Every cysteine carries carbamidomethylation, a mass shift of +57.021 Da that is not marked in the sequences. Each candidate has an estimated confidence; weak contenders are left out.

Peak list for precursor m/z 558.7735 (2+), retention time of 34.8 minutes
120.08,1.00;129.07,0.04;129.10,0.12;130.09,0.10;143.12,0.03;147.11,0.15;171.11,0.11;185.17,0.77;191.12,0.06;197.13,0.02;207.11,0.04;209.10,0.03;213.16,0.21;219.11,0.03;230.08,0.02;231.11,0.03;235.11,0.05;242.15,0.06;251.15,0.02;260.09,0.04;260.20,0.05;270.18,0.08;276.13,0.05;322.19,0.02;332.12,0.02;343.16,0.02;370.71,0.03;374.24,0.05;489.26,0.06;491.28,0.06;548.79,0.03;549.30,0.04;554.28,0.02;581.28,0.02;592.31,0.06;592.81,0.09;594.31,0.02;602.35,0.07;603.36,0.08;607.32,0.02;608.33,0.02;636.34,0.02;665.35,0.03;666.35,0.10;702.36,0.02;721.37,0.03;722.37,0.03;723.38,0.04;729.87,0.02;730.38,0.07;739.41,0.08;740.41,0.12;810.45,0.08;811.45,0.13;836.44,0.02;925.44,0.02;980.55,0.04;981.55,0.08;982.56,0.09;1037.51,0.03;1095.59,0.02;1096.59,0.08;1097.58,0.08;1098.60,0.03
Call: GEFFFDNLK
Confidence: 99%
Mods: none; Calculated monoisotopic mass: 1115.5288 Da; Share of listed intensity explained: 31%; Cleavages seen: 5 of 8; Measured neutral mass: 1115.532 Da
Fragment assignments:
  120.08 immonium F
  129.10 y_1-H2O
  130.09 y_1-NH3
  147.11 y_1
  260.20 y_2
  343.16 DNL internal
  374.24 y_3
  489.26 y_4
  636.34 y_5

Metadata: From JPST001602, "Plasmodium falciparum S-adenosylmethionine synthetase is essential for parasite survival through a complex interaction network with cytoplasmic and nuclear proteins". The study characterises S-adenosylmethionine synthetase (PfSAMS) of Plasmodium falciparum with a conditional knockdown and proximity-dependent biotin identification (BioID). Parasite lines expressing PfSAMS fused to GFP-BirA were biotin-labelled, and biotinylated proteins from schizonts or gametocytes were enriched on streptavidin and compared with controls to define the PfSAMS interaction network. Sample details: organism: Plasmodium falciparum; strain: NF54; extract: streptavidin pull-down of biotinylated proteins; method: nanoLC-MS/MS Orbitrap Exploris 480 DDA positive mode. Digestion enzyme: trypsin. Acquired with HCD fragmentation.